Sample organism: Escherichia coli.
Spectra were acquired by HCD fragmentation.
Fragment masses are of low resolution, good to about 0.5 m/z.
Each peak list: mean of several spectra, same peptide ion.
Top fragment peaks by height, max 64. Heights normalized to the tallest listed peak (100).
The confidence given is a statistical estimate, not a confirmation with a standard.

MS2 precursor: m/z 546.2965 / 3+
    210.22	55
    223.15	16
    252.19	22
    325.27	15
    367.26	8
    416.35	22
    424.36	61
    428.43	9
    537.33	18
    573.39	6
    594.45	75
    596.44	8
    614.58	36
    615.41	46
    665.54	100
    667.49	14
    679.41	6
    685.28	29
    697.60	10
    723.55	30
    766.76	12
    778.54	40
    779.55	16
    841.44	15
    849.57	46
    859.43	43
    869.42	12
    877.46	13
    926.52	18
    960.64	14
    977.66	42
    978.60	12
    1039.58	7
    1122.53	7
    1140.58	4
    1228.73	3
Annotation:
ion	m/z
y9-18^2	416.35
y4	424.36
y5	537.33
y6	594.45
y12^2	614.58
y7	665.54
y8	778.54
y8+i	779.55
b8-18	841.44
y9	849.57
b8	859.43
y10-17	960.64
y10	977.66
y10+i	978.60
y12	1228.73
Putative peptide: SSYANHQALAGLTL[Label:13C(6)]GK
Confidence: very strong
Alternative assignments: n/a
Calculated mass: 1635.8676 Da; Cleavages seen: 8 of 15; Residues whose order the peaks leave open: S1-A4, N5-H6, T13-K16